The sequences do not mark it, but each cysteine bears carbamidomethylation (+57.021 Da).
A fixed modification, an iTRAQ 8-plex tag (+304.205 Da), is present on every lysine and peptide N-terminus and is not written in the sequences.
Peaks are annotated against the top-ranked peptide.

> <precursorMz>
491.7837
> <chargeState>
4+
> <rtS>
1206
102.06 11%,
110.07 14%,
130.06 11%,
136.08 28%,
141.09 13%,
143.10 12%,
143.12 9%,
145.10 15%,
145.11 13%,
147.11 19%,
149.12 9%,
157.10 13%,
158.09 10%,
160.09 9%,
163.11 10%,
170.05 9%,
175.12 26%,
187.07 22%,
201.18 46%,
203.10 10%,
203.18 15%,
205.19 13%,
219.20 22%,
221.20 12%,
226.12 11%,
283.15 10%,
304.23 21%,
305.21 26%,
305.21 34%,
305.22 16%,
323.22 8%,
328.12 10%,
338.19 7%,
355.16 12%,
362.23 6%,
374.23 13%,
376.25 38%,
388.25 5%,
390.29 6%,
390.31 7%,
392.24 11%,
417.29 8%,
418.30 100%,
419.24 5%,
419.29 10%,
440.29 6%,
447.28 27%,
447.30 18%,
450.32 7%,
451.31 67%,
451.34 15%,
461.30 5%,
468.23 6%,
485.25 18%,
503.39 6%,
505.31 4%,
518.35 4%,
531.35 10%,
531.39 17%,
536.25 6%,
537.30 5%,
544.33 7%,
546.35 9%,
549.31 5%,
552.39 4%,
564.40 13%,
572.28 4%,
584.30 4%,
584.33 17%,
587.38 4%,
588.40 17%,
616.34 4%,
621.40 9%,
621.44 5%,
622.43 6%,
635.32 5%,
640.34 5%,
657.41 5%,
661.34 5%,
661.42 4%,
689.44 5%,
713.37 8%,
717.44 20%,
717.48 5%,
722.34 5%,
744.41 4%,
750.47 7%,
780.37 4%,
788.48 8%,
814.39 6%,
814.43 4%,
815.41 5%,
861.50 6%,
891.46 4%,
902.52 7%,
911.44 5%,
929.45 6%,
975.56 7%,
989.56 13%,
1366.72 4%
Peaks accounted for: 102.06 (immonium E) | 305.21 (tag ion) | 355.16 (PQE internal) | 390.31 (a1) | 418.30 (b1) | 451.31 (y1) | 503.39 (a2) | 531.39 (b2) | 564.40 (y2) | 588.40 (b3) | 621.44 (y3) | 689.44 (a4) | 717.44 (b4) | 750.47 (y4) | 788.48 (b5) | 861.50 (y5-NH3) | 902.52 (b6) | 975.56 (y6) | 989.56 (b7)
Best hit: LLGEANSPQEGLK, 99%
Chemical formula: C72[13C]14H146N22[15N]2O27 | Calculated monoisotopic mass: 1963.1200 Da | Precursor error: -7.3 ppm | Explained intensity: 30% | Bonds covered: 11 of 12

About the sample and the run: Taxon: Arachis hypogaea. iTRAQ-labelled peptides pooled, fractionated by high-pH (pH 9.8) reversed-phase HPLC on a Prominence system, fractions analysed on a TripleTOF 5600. Experimental condition: run type: fraction series; material: shell; extract: high-pH reversed-phase peptide fraction; itraq channels: mixed treatment conditions. Proteins were digested with trypsin. Note that the instrument was TripleTOF 5600.